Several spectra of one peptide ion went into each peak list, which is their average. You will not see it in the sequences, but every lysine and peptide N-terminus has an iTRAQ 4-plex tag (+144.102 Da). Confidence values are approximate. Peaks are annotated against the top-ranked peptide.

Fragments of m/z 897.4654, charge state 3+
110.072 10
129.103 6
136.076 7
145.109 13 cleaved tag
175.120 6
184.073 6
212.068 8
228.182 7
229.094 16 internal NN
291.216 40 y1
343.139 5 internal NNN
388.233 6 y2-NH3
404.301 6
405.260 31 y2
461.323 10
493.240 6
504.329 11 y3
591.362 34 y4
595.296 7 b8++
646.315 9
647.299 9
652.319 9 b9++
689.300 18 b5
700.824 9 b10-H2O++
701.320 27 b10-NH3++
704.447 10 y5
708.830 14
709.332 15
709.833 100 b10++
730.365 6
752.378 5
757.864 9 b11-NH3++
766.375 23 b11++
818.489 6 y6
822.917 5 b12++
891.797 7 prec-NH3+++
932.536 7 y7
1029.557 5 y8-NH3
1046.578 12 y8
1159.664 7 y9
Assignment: SNNNDKNNNDIINNNISVNK
Certainty: 0.99
Elemental formula: C101[13C]9H184N35[15N]3O40; Calculated mass: 2689.3745 Da; Matched intensity: 76%; Bond coverage: 13 of 19; Residues the ladder does not order: S1-D5, K6-N8

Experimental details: Taxonomy: Plasmodium falciparum. The peptide ions were fragmented by HCD.